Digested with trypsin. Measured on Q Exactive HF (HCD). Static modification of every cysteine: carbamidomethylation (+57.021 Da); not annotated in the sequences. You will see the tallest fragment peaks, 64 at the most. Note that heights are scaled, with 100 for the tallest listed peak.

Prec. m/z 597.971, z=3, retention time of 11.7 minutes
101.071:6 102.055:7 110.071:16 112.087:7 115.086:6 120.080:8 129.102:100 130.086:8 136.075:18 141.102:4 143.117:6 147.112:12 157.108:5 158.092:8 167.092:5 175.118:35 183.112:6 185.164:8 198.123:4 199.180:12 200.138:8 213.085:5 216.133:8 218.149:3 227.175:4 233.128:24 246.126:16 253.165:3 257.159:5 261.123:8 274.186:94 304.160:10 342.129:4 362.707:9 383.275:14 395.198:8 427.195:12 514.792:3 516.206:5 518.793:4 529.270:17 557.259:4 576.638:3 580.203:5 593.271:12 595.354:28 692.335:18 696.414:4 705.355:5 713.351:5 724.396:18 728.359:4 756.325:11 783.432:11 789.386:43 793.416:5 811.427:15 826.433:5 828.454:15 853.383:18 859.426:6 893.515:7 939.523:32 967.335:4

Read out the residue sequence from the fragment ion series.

A neutral mass of 1790.891 Da follows from the precursor at m/z 597.971 with charge 3+.

Stepping through the y ions from the C-terminus, beginning from water plus a proton (19.018):
y1 175.118: +156.100 = R
y2 274.186: +99.068 = V
y 593.271: +319.085 = a stretch that the mass alone does not identify
y 756.325: +163.054 = Y
y 853.383: +97.058 = P
End of the y ladder to MH+: 938.52 = a stretch that the mass alone does not identify

b ladder as read from the N-terminus, with a proton (1.007) as the base:
b2 227.175: +226.168 = a mass that would fit L/I + L/I
b3 383.275: +156.100 = R
b5 595.354: +212.079 = maybe D + P; order not shown
b6 724.396: +129.042 = E
b7 811.427: +87.031 = S
b8 939.523: +128.096 = K

Sequence with mass gaps: (226.168 Da)R(212.079 Da)ESKPY(319.085 Da)VR.

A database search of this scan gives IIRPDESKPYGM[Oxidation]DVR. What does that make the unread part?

226.168 Da is II, whose residues add up to 226.168.
212.079 Da is PD, whose residues add up to 212.080.
319.085 Da is GM[Oxidation]D, whose residues add up to 319.084.
Total: 1790.899 Da calculated, 1790.891 Da from the precursor.

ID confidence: 99%
Peak annotations:
  102.06 imm(E)
  112.09 imm(R-NH3)
  136.08 imm(Y)
  157.11 y_1-H2O
  158.09 y_1-NH3
  175.12 y_1
  198.12 internal-SK-H2O
  199.18 a_2
  213.09 internal-PD
  216.13 internal-SK
  227.18 b_2
  233.13 internal-PY-CO
  257.16 y_2-NH3
  261.12 internal-PY
  274.19 y_2
  342.13 internal-PDE
  383.28 b_3
  395.20 y_7-CH4SO^2
  427.20 y_7^2
  518.79 b_9^2
  529.27 y_5-CH4SO
  576.64 precursor-CH4SO^3
  580.20 internal-PYGM[Oxidation]D
  593.27 y_5
  595.35 b_5
  692.34 y_6-CH4SO
  724.40 b_6
  756.33 y_6
  783.43 a_7
  789.39 y_7-CH4SO
  793.42 b_7-H2O
  811.43 b_7
  853.38 y_7
  939.52 b_8